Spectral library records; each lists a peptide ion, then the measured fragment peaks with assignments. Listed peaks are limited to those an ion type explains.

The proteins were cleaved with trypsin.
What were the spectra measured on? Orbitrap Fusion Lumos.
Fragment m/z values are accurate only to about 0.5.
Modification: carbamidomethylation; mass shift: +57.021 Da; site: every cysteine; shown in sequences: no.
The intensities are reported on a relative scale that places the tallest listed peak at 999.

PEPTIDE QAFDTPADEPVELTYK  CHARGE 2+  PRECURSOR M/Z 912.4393
172.1 45 a2
200.1 52 b2
310.3 36 y2
329.2 33 b3-H2O
330.2 62 b3-NH3
347.3 78 b3
411.3 65 y3
444.3 98 b4-H2O
462.3 28 b4
524.4 72 y4
545.3 42 b5-H2O
546.3 107 b5-NH3
563.3 43 b5
631.4 130 y11 2+
653.4 89 y5
828.5 41 b8-H2O
849.6 307 y7
903.7 142 precursor-H2O 2+
957.5 64 b9-H2O
960.6 56 y8-H2O
978.6 148 y8
1055.6 33 b10-NH3
1093.6 154 y9
1164.7 129 y10
1243.7 72 y11-H2O
1261.7 999 y11
1282.6 47 b12-H2O
1362.8 174 y12
1459.7 31 y13-H2O
1477.7 163 y13
1624.8 129 y14
Confidence in the match: 99%

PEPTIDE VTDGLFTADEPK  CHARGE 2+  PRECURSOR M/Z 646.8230
173.2 156 a2
201.2 130 b2
244.3 156 y2
355.3 105 b4-H2O or y3-H2O
373.3 132 b4 or y3
458.4 157 a5
486.3 122 b5
488.3 106 y4
559.4 234 y5
642.4 114 y6-H2O
660.4 367 y6
807.5 954 y7
920.5 237 y8 or b9
977.5 443 y9
1092.6 999 y10
1193.6 405 y11
Confidence in the match: 99%

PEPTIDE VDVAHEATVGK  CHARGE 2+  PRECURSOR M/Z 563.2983
204.2 278 y2
215.1 209 b2
303.3 132 y3
314.2 229 b3
371.3 416 y7 2+
404.4 137 y4
406.9 407 y8 2+
456.5 999 y9 2+
475.4 251 y5
494.3 151 a5
513.9 831 y10 2+
522.4 259 b5
554.2 658 precursor-H2O 2+
604.4 487 y6
651.3 259 b6
722.4 321 b7
741.4 922 y7
805.4 361 b8-H2O
812.5 867 y8
823.5 409 b8
911.5 396 y9
922.5 193 b9
979.5 275 b10
1026.6 307 y10
Confidence in the match: 99%

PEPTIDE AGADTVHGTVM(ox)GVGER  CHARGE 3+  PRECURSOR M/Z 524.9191
361.2 170 y3
461.3 102 y9 2+
517.3 517 y5
529.9 480 y10 2+
579.3 88 y11 2+
652.4 88 b7
664.4 254 y6
687.5 575 y13 2+
723.0 605 y14 2+
751.6 999 y15 2+
810.4 138 b9
864.5 116 y8
921.5 385 y9
1058.6 256 y10
Confidence in the match: 99%